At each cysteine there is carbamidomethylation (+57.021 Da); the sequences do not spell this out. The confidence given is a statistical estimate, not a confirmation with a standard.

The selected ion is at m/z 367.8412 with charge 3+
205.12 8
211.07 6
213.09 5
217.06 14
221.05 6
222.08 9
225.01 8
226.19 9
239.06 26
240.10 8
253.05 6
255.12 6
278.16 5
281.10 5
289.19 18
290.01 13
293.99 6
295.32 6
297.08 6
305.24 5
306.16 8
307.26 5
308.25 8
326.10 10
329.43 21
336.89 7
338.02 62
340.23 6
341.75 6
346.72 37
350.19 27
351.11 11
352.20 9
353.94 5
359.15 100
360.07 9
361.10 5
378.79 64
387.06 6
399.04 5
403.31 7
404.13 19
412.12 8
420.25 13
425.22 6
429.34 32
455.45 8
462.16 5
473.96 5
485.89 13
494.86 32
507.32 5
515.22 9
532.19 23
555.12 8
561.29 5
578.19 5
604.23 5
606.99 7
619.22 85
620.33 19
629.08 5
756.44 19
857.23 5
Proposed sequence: IMTHSQGGDR
Estimated probability: 0.99
Modifications: none; Molecular formula: C43H72N16O16S; Theoretical neutral mass: 1100.5033 Da; Share of listed intensity explained: 35%; Protein's organism: Bacillus subtilis; Residues the ladder does not order: G7-R10
Ion assignments: a2 at 217.06, y7^2 at 378.79, y4 at 404.13, y8-H2O^2 at 420.25, y8^2 at 429.34, y9-H2O^2 at 485.89, y9^2 at 494.86, y5-NH3 at 515.22, y5 at 532.19, y6 at 619.22, y6+i at 620.33

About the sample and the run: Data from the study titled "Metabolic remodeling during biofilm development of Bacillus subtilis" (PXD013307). Species of origin: Bacillus subtilis subsp. subtilis NCIB 3610 = ATCC 6051 = DSM 10. Recorded for this sample: strain: NCIB 3610; material: pellicle biofilm cells; time: 32 h. The enzyme used for digestion was trypsin. Peptide fragmentation: HCD. MS2 resolution: low (0.5 m/z tolerance).